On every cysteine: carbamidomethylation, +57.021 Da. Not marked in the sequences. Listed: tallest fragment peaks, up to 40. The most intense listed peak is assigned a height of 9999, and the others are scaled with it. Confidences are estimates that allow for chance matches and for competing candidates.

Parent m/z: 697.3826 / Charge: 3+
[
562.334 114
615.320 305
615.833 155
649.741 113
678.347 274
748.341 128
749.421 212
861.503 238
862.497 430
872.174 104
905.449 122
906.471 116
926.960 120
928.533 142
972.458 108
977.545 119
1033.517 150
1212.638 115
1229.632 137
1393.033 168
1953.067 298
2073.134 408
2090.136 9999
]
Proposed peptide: HPLK[+86.0368]WLPVQDLGTEDKK
Confidence: very low
Measured neutral mass: 2089.126 Da
Matched peaks:
y8 905.449
y9 +Q 1033.517
y11 +PV 1229.632
y11++ 615.320
y16 1953.067
b4 562.334
b6 +WL 861.503
parent 2090.136

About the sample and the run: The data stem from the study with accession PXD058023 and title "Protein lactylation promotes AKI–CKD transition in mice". Sample: Mus musculus. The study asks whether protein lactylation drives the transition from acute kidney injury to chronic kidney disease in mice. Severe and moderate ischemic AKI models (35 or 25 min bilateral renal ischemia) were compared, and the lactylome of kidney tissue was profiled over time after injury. Experimental condition: material: kidney. The peptides come from proteins digested with trypsin. The peptides were measured on timsTOF Pro. Where isotope peaks gave a fragment's charge, it was converted to its singly charged m/z.